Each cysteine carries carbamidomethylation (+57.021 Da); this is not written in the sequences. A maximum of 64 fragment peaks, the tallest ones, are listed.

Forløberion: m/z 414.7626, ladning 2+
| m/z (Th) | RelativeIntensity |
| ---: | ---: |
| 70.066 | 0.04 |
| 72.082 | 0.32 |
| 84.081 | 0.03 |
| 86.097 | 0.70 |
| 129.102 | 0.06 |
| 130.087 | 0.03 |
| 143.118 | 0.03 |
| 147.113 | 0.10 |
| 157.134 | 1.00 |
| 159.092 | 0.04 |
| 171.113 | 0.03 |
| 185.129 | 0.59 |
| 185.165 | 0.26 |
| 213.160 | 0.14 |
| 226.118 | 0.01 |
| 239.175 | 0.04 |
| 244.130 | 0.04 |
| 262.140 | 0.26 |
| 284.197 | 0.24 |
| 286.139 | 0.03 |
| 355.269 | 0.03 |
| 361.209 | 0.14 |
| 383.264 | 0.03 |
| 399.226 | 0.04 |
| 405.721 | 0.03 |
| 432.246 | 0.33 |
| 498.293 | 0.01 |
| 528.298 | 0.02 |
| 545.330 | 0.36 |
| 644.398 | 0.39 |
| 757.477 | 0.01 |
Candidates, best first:
#1 ALVIAVDK: 99%
Modifications: none
Chemical formula: C38H69N9O11
Precursor error: -1.2 ppm
Backbone bonds with an ion: 7 of 7
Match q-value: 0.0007
Precursor neutral mass: 827.511 Da
Order not shown by the fragments: none
Labelled peaks: [(147.113, "y1"), (262.140, "y2"), (361.209, "y3"), (432.246, "y4"), (545.330, "y5"), (644.398, "y6"), (757.477, "y7"), (185.129, "b2"), (284.197, "b3"), (129.102, "y1-H2O"), (130.087, "y1-NH3"), (244.130, "y2-H2O"), (528.298, "y5-NH3"), (157.134, "a2"), (143.118, "AV-CO internal"), (171.113, "AV internal"), (185.165, "LV-CO internal"), (213.160, "LV internal"), (286.139, "AVD internal"), (383.264, "VIAV internal"), (399.226, "IAVD internal"), (72.082, "immonium V"), (84.081, "immonium K-NH3"), (86.097, "immonium L/I")]

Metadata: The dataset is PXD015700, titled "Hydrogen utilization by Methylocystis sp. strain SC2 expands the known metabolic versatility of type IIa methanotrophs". Species of origin: Methylocystis hydrogenophila. Conditions of this sample: strain: SC2; material: cells. Cleavage enzyme: trypsin. Instrument for these spectra: Q Exactive.